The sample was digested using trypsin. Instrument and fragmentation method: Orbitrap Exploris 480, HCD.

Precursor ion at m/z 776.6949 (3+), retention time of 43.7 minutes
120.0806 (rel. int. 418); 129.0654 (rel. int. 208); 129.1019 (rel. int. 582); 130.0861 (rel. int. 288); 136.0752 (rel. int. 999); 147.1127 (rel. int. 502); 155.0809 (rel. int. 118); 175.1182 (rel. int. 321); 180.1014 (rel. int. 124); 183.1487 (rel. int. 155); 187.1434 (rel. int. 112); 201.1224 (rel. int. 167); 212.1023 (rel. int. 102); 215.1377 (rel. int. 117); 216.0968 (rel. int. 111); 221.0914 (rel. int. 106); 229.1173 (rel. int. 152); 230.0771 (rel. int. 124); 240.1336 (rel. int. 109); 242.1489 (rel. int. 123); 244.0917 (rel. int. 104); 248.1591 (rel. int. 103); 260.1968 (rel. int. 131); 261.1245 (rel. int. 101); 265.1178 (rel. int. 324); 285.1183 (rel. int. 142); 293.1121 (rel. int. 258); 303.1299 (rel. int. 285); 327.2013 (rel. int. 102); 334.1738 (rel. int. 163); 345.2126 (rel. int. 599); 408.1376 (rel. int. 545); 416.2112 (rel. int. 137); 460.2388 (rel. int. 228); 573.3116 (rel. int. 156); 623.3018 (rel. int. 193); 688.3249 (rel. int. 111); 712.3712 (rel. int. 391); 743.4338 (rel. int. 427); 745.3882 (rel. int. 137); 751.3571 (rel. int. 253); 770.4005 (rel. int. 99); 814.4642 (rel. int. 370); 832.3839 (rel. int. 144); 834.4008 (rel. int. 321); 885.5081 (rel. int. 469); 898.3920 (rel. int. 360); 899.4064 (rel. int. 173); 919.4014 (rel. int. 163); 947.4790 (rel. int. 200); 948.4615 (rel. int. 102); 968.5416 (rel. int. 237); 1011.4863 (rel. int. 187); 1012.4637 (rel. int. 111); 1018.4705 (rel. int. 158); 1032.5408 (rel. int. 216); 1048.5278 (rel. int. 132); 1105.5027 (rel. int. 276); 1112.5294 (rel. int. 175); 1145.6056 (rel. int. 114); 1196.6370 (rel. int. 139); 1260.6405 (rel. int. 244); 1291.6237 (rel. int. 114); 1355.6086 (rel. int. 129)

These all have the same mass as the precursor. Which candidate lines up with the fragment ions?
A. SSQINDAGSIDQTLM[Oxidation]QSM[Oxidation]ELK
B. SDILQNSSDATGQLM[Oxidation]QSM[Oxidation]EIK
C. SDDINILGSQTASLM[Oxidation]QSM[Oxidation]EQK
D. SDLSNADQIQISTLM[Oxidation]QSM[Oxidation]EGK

A, SSQINDAGSIDQTLM[Oxidation]QSM[Oxidation]ELK. Ion matches (b and y): 10 for A, 6 for B, 1 for C and 1 for D.

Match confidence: almost certain, 99%
Annotation:
147.1127 → y(1)
260.1968 → y(2)
623.3018 → y(5)
751.3571 → y(6)
898.3920 → y(7)
1011.4863 → y(8)
1112.5294 → y(9)
1355.6086 → y(11)
303.1299 → b(3)
416.2112 → b(4)
129.1019 → y(1)-18
130.0861 → y(1)-17
834.4008 → y(7)-64
947.4790 → y(8)-64
1048.5278 → y(9)-64
285.1183 → b(3)-18
Likely co-fragmented peptide: YEDLM[Oxidation]AAGIIDPTK, charge 2, m/z 776.88; its peaks: y(2) 248.1591, b(2) 293.1121, y(3) 345.2126, b(3) 408.1376, y(4) 460.2388, y(8) 814.4642, y(10) 1032.5408, y(12) 1260.6405